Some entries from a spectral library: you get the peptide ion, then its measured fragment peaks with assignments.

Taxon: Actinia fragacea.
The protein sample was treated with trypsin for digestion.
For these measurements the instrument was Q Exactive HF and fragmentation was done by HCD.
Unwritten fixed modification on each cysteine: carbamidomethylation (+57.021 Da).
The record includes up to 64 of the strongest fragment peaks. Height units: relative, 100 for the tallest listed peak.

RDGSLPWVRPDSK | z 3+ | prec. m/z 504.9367
{101.072, 16} {102.056, 7} {104.054, 6}
{110.072, 18} {120.081, 21} {129.066, 7}
{129.103, 66}[y1-H2O] {130.087, 19}[y1-NH3] {136.076, 27}
{143.118, 7} {147.077, 5} {147.113, 31}[y1]
{155.082, 6} {171.113, 5} {173.093, 5}
{173.129, 100} {175.119, 13} {199.181, 9}
{201.124, 33} {209.140, 6} {215.139, 4}
{216.134, 8}[y2-H2O] {231.113, 8} {234.145, 46}[y2]
{237.135, 4} {244.166, 7} {249.124, 8}
{256.145, 4} {260.197, 5} {283.141, 6}
{284.140, 5} {329.144, 4} {367.198, 11}
{416.189, 25}[b4] {418.995, 8} {460.252, 6}
{480.282, 6} {492.768, 7}[y8++] {499.251, 4}
{501.278, 25}[a5] {529.273, 44}[b5] {531.288, 9}
{534.291, 7}[b9++] {602.322, 5}[y5] {604.339, 13}
{608.343, 4} {609.336, 24} {631.819, 8}[b11-NH3++]
{632.322, 10}[b11-NH3++ 13C] {636.347, 8} {640.331, 97}[b11++]
{683.848, 6}[b12++] {692.853, 10} {701.393, 16}[y6]
{708.408, 5} {733.373, 10} {737.385, 7}
{751.392, 7}[internal PWVRPD] {765.434, 6} {782.331, 5}
{808.419, 62} {812.405, 5}[b7] {887.474, 14}[y7]
{984.523, 9}[y8]
ID confidence: almost certain, 99%

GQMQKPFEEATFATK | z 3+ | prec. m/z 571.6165
{101.072, 14}[Q immonium] {102.056, 16}[E immonium] {104.053, 30}[M immonium]
{110.072, 16} {120.081, 44}[F immonium] {129.066, 34}
{129.103, 100}[y1-H2O] {130.065, 10} {130.087, 13}[y1-NH3]
{136.076, 25} {141.066, 18} {145.097, 33}[internal AT-CO]
{147.113, 25}[y1] {149.075, 18} {152.035, 19}
{158.093, 9}[a2] {159.092, 34} {167.082, 9}
{169.061, 61}[b2-NH3] {173.092, 20}[internal AT] {175.119, 15}
{185.165, 8} {186.088, 100}[b2] {199.181, 11}
{211.144, 8} {212.103, 12} {217.134, 11}[internal PF-CO]
{219.149, 13} {224.103, 8} {239.151, 28}
{240.135, 35} {243.080, 12} {245.129, 8}[internal PF]
{248.161, 29}[y2] {260.107, 41}[internal QM] {317.128, 9}[b3]
{319.198, 19}[y3] {374.171, 11}[internal PFE] {416.157, 10}
{449.215, 22} {458.261, 15} {466.267, 21}[y4]
{503.213, 9}[internal PFEE] {539.330, 21} {567.314, 26}[y5]
{625.825, 8}[y11-H2O++] {629.319, 25} {634.829, 21}[y11++]
{638.351, 26}[y6] {686.326, 12} {690.349, 8}[y12-NH3++]
{690.849, 8}[y12-NH3++ 13C] {767.394, 25}[y7] {785.409, 33}
{800.364, 14} {841.451, 14} {865.383, 11}
{896.434, 18}[y8] {897.424, 37} {915.453, 13}
{1043.502, 13}[y9] {1122.547, 12}[y10-H2O] {1140.557, 92}[y10]
{1268.649, 9}[y11]
ID confidence: almost certain, 99%

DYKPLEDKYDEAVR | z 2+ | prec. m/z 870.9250
{129.098, 2} {129.103, 100} {133.044, 2}
{136.076, 2}[Y immonium] {147.114, 1} {148.293, 3}
{148.404, 3} {175.119, 4}[y1] {183.150, 4}[internal PL-CO]
{203.104, 2} {211.145, 3}[internal PL] {251.103, 10}[a2]
{279.098, 2}[b2] {292.167, 4}[internal YK] {303.793, 2}
{308.108, 2} {318.214, 2} {321.068, 4}
{323.067, 3} {340.187, 3}[internal PLE] {345.226, 3}[y3]
{347.118, 2} {389.183, 4}[b3-H2O] {390.091, 4}
{392.086, 5} {407.193, 2}[b3] {455.101, 1}
{455.176, 3} {455.215, 3}[internal PLED] {474.268, 11}[y4]
{481.100, 2} {482.102, 4} {483.096, 13}
{504.246, 2}[b4] {576.172, 2} {578.169, 4}
{583.310, 2}[internal PLEDK] {589.296, 2}[y5] {641.181, 5}
{644.438, 1} {658.830, 2}[y11-H2O++] {659.336, 2}[y11-H2O++ 13C]
{667.833, 32}[y11++] {669.181, 2} {722.874, 2}[y12-H2O++]
{723.372, 3}[y12-NH3++] {731.880, 11}[y12++] {732.381, 12}[y12++ 13C]
{746.372, 2}[b6] {752.358, 5}[y6] {813.413, 7}[y13++]
{828.443, 8} {843.400, 2} {854.419, 3}
{861.399, 3}[b7] {862.416, 6}[p-NH3++] {880.451, 10}[y7]
{995.479, 10}[y8] {1124.523, 9}[y9] {1237.608, 5}[y10]
{1268.582, 2} {1316.642, 2}[y11-H2O] {1317.641, 3}[y11-NH3]
{1334.659, 67}[y11]
ID confidence: almost certain, 99%

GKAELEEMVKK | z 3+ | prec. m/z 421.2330
{102.056, 27}[E immonium] {104.053, 18}[M immonium] {110.072, 17}
{117.066, 3} {120.081, 23} {129.103, 100}[y1-H2O]
{130.050, 4} {130.087, 13}[y1-NH3] {136.076, 29}
{141.103, 5} {145.061, 3} {147.113, 22}[y1]
{166.062, 4} {169.098, 5}[b2-NH3] {171.113, 3}
{173.093, 8} {175.120, 9} {186.124, 10}[b2]
{187.108, 4} {200.140, 3} {201.087, 10}
{207.113, 3} {215.140, 4} {223.108, 4}
{223.156, 4} {226.155, 6} {228.171, 6}
{237.135, 5} {239.151, 3}[b3-H2O] {243.135, 3}
{244.166, 29} {251.122, 6} {251.151, 9}
{253.094, 12} {266.125, 4} {275.208, 13}[y2]
{307.144, 5} {308.172, 15} {308.679, 4}[y5-H2O++]
{323.148, 4} {364.234, 12} {366.178, 5}
{368.194, 3}[b4-H2O] {374.277, 7}[y3] {386.204, 7}[b4]
{394.220, 5} {453.209, 4} {478.215, 3}
{499.288, 7}[b5] {505.318, 9}[y4] {531.291, 4}
{538.788, 3}[y9++] {565.227, 4} {600.278, 14}
{628.338, 7} {634.360, 9}[y5] {670.299, 3}
{678.331, 7} {708.295, 6} {712.297, 8}
{745.390, 3}[y6-H2O] {763.402, 6}[y6] {807.366, 3}
{876.487, 5}[y7]
ID confidence: almost certain, 99%